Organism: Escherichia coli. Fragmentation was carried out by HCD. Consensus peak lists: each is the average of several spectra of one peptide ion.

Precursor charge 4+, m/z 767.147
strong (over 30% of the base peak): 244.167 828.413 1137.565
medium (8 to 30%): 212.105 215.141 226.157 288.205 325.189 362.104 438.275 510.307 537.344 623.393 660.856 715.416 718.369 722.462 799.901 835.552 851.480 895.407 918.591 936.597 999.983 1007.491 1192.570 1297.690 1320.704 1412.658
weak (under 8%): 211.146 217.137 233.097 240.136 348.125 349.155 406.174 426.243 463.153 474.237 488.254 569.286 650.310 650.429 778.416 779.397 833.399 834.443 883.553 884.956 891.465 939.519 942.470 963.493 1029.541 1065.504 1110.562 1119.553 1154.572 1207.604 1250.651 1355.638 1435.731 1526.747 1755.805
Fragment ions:
244.167,y(2) +PK
778.416,y(7)
1137.565,y(10) +PFD
569.286,y(10)++
1250.651,y(11) +L
1435.731,y(13) +GQ
718.369,y(13)++
799.901,y(14)++ +Y
828.413,y(15)++ +G
884.956,y(16)++ +L
942.470,y(17)++ +D
999.983,y(18)++ +D
1065.504,y(19)++ +M
510.307,b(5)
623.393,b(6) +I
722.462,b(7) +V
835.552,b(8) +L
936.597,b(9) +T
1297.690,b(12) +MDD
226.157,y(2)-H2O
488.254,y(4)-H2O
1119.553,y(10)-H2O
918.591,b(9)-H2O
211.146,int LP
212.105,int PN
215.141,int LT
233.097,int TM
325.189,int PNI
348.125,int TMD
349.155,int YGQ
362.104,int MDD
406.174,int GYGQ
438.275,int PNII
463.153,int TMDD
537.344,int PNIIV
650.429,int PNIIVL
Candidates:
#1 GKPNIIVLTMDDLGYGQLPFDKGSFDPK	near certain
Chemical formula: C140H217N33O42S
Calculated mass: 3064.5580 Da
Matched intensity: 68%
Residues the ladder does not order: G1-I5, G16-Q17, P19-D21, K22-D26, P27-K28